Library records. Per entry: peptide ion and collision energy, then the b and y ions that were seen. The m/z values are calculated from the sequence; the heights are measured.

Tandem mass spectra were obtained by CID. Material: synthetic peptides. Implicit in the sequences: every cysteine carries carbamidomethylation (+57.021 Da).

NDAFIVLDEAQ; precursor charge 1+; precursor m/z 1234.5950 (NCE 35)
448.18[29] "b4";462.18[4] "y4";561.27[69] "b5";575.27[66] "y5";660.34[180] "b6";674.34[118] "y6";
773.42[129] "b7";787.42[66] "y7";888.45[191] "b8";934.49[44] "y8";1005.53[19] "y9";1017.49[516] "b9";
1088.53[1000] "b10";1120.55[6] "y10"

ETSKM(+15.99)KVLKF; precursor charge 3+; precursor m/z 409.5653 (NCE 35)
166.09[223] "y1";204.14[2] "y3(2+)";223.62[2] "b4(2+)";231.10[16] "b2";253.67[86] "y4(2+)";294.18[24] "y2";
317.72[21] "y5(2+)";361.18[43] "b6(2+)";407.27[10] "y3";410.72[1] "b7(2+)";446.22[3] "b4";455.28[17] "y7(2+)";
467.26[38] "b8(2+)";498.80[129] "y8(2+)";506.33[69] "y4";531.30[1000] "b9(2+)";549.32[49] "y9(2+)";593.26[6] "b5";
634.43[6] "y5";721.35[4] "b6";781.46[1] "y6";933.51[6] "b8"

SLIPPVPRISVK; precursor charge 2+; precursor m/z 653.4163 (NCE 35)
201.12[19] "b2";246.18[2] "y2";314.21[15] "b3";333.21[2] "y3";350.23[1] "y6(2+)";411.26[5] "b4";
446.30[3] "y4";448.29[26] "y8(2+)";496.82[1000] "y9(2+)";508.31[1] "b5";530.83[4] "b10(2+)";553.36[60] "y10(2+)";
580.36[3] "b11(2+)";602.40[4] "y5";607.38[16] "b6";699.45[34] "y6";704.43[1] "b7";798.52[5] "y7";
860.54[2] "b8";895.57[52] "y8";973.62[1] "b9";992.63[184] "y9";1060.65[5] "b10";1105.71[3] "y10";
1159.72[12] "b11"

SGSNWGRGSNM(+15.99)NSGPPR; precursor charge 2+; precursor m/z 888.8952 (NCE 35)
272.17[96] "y2";346.14[35] "b4";369.22[262] "y3";426.25[317] "y4";445.20[43] "b9(2+)";488.22[122] "y9(2+)";
513.28[290] "y5";532.22[70] "b5";589.24[33] "b6";623.29[94] "y12(2+)";627.32[394] "y6";676.28[174] "b13(2+)";
745.34[435] "b7";773.35[487] "y14(2+)";774.36[477] "y7";801.84[212] "b16(2+)";802.36[72] "b8";845.38[708] "y16(2+)";
975.43[283] "y9";1003.43[234] "b10";1032.45[1000] "y10";1150.47[127] "b11";1188.55[105] "y11";1245.58[84] "y12";
1264.51[271] "b12";1351.54[129] "b13";1408.57[387] "b14";1602.67[48] "b16"

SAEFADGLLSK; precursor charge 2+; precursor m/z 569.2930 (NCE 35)
159.08[1] "b2";234.14[232] "y2";259.17[23] "y5(2+)";288.12[288] "b3";347.23[291] "y3";352.20[21] "y7(2+)";
425.74[11] "y8(2+)";435.19[272] "b4";460.31[62] "y4";490.26[496] "y9(2+)";506.22[255] "b5";517.33[324] "y5";
525.78[52] "y10(2+)";621.25[145] "b6";632.36[590] "y6";678.27[29] "b7";703.40[883] "y7";791.36[175] "b8";
850.47[1000] "y8";904.44[278] "b9";979.51[542] "y9";991.47[114] "b10";1050.55[5] "y10"

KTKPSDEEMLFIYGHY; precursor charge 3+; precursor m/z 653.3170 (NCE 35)
228.15[29] "b4(2+)";230.15[48] "b2";270.12[32] "y4(2+)";319.14[150] "y2";329.18[60] "b6(2+)";358.24[171] "b3";
376.16[224] "y3";400.19[65] "y6(2+)";455.30[82] "b4";456.73[73] "y7(2+)";458.22[146] "b8(2+)";522.25[169] "y8(2+)";
523.74[225] "b9(2+)";539.22[774] "y4";542.33[128] "b5";580.29[940] "b10(2+)";586.78[443] "y9(2+)";657.36[52] "b6";
708.81[54] "y11(2+)";710.36[712] "b12(2+)";752.33[82] "y12(2+)";786.40[161] "b7";791.89[436] "b13(2+)";799.38[1000] "y6";
820.41[103] "b14(2+)";888.93[617] "b15(2+)";912.46[259] "y7";915.42[430] "y15(2+)";915.44[430] "b8";1043.50[117] "y8";
1046.48[120] "b9";1159.57[104] "b10";1172.54[23] "y9";1301.59[7] "y10";1306.63[11] "b11";1600.70[3] "y13"

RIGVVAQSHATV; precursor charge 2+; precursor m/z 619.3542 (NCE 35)
219.13[8] "y2";270.19[10] "b2";290.17[7] "y3";298.70[5] "b6(2+)";327.21[7] "b3";357.18[3] "y7(2+)";
406.24[7] "b8(2+)";426.28[50] "b4";427.23[46] "y4";456.25[8] "y9(2+)";474.77[549] "b9(2+)";510.29[738] "b10(2+)";
514.26[46] "y5";525.35[113] "b5";541.30[11] "y11(2+)";560.81[1000] "b11(2+)";596.39[146] "b6";642.32[18] "y6";
713.36[77] "y7";724.45[153] "b7";811.48[190] "b8";812.43[111] "y8";911.49[5] "y9";948.54[104] "b9";
968.52[13] "y10";1019.57[22] "b10";1081.60[4] "y11";1120.62[1] "b11"

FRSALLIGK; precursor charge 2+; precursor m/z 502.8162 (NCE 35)
147.11[30] "y1";204.13[370] "y2";272.20[8] "y5(2+)";288.17[11] "b5(2+)";304.18[39] "b2";317.22[230] "y3";
344.71[28] "b6(2+)";351.23[1] "y7(2+)";391.21[12] "b3";401.25[10] "b7(2+)";429.28[17] "y8(2+)";429.76[17] "b8(2+)";
430.30[81] "y4";462.25[23] "b4";543.39[17] "y5";575.33[132] "b5";614.42[15] "y6";688.41[660] "b6";
701.46[107] "y7";801.50[1000] "b7";857.56[4] "y8";858.52[345] "b8"

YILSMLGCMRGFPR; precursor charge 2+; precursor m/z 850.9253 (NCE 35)
272.17[170] "y2";277.15[151] "b2";390.24[424] "b3";419.24[221] "y3";462.22[305] "y7(2+)";476.26[837] "y4";
477.27[536] "b4";490.73[580] "y8(2+)";547.27[411] "y9(2+)";608.31[484] "b5";612.79[265] "y10(2+)";613.30[265] "b10(2+)";
632.36[530] "y5";656.31[742] "y11(2+)";712.85[1000] "y12(2+)";715.34[812] "b12(2+)";721.40[733] "b6";763.40[861] "y6";
763.87[861] "b13(2+)";769.39[821] "y13(2+)";778.42[710] "b7";923.43[588] "y7";938.45[343] "b8";980.46[203] "y8";
1069.49[311] "b9";1093.54[415] "y9";1224.58[296] "y10";1225.59[482] "b10";1282.61[231] "b11";1311.61[275] "y11";
1424.70[272] "y12";1429.68[640] "b12";1526.73[592] "b13"

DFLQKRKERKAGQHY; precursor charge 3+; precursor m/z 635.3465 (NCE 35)
182.08[3] "y1";224.10[1] "y3(2+)";263.10[12] "b2";288.13[1] "y5(2+)";319.14[21] "y2";352.18[1] "y6(2+)";
376.19[4] "b3";430.23[28] "y7(2+)";447.20[1] "y3";458.77[6] "b7(2+)";494.75[3] "y8(2+)";504.22[11] "y4";
504.25[11] "b4";523.29[9] "b8(2+)";558.80[13] "y9(2+)";575.26[1000] "y5";601.34[29] "b9(2+)";665.39[19] "b10(2+)";
700.90[29] "y11(2+)";700.91[29] "b11(2+)";703.35[13] "y6";729.42[25] "b12(2+)";764.93[35] "y12(2+)";788.44[9] "b6";
793.45[203] "b13(2+)";821.47[37] "y13(2+)";859.45[2] "y7";861.98[140] "b14(2+)";916.54[5] "b7";988.50[1] "y8";
1045.58[13] "b8";1116.59[1] "y9"